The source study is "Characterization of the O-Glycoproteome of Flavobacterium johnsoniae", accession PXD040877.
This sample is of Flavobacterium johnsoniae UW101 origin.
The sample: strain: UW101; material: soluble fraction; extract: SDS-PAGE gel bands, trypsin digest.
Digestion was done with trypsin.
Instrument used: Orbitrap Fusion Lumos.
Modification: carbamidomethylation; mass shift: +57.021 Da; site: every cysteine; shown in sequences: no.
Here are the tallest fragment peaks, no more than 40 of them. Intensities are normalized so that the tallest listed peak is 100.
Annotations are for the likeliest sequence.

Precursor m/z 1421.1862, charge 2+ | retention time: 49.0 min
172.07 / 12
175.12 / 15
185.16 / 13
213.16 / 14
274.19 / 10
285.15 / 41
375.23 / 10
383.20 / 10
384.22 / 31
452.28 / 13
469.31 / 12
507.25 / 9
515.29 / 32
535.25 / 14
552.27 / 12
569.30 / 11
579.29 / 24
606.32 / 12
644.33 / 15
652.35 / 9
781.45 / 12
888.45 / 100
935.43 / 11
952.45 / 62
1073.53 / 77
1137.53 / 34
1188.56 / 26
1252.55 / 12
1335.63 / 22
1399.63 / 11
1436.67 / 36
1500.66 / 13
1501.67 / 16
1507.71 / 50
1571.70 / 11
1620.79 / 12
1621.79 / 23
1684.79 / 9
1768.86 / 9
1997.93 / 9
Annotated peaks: 175.12 [y1], 185.16 [a2], 213.16 [b2], 274.19 [y2], 285.15 [internal-LNG], 375.23 [y3], 384.22 [b4], 515.29 [y5-CH4SO], 579.29 [y5], 644.33 [y6-CH4SO], 781.45 [b8], 888.45 [y8-CH4SO], 935.43 [y8-NH3], 952.45 [y8], 1073.53 [y10-CH4SO], 1137.53 [y10], 1188.56 [y11-CH4SO], 1252.55 [y11], 1335.63 [y12-CH4SO], 1399.63 [y12], 1436.67 [y13-CH4SO], 1500.66 [y13], 1501.67 [y13 13C], 1507.71 [y14-CH4SO], 1571.70 [y14], 1620.79 [y15-CH4SO], 1621.79 [y15-CH4SO 13C], 1684.79 [y15]
Proposed peptides:
1) VLNGIGNIDNFLATFDGQPFEGM(ox)TVR (99%)
Modified residues: oxidation on M23
Molecular formula: C126H193N33O40S
Calculated monoisotopic mass: 2840.3803 Da
Error: -7.9 ppm
Explained intensity: 85%
Protein match: DUF1579 domain-containing protein (Fjoh_3183, A5FF21)
Location: 69-94
Measured neutral mass: 2840.358 Da
Stretches of unproven order: V1-L2, N3-G4, I5-I8, D9-F11, G17-Q18, P19-E21, G22-M23